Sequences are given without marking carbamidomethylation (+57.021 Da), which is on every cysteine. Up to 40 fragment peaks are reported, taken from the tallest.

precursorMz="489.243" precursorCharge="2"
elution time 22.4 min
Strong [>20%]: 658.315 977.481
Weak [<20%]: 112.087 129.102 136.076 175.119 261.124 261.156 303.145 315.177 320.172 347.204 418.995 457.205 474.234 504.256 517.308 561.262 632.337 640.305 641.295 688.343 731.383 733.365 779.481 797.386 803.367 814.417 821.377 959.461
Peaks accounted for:
- immonium R-NH3, 112.087
- immonium Y, 136.076
- y1, 175.119
- b2-NH3, 303.145
- b2, 320.172
- y4-NH3, 457.205
- y4, 474.234
- b4, 504.256
- y5, 561.262
- y6-H2O, 640.305
- y6-NH3, 641.295
- y6, 658.315
- b6, 688.343
- y7-NH3, 797.386
- b7, 803.367
- y7, 814.417
- p, 977.481
Candidates:
1. YRPSPSDR, 0.99
Modified residues: none
Calculated monoisotopic mass: 976.4726 Da
Share of listed intensity explained: 88%
Protein: Uncharacterized protein (g.15095, A0A1B6FW22)
Position in protein: 119-126
Measured neutral mass: 976.471 Da
Residues the ladder does not order: P5-S6

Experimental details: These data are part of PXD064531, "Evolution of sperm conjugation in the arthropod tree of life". Sample conditions: organism: Cuerna striata; material: spermatostyles (pooled from several males); extract: SDS-PAGE gel slice, in-gel tryptic digest; fraction: gel slice 3. Protein digestion was performed with trypsin. Instrument used: Orbitrap Fusion Lumos.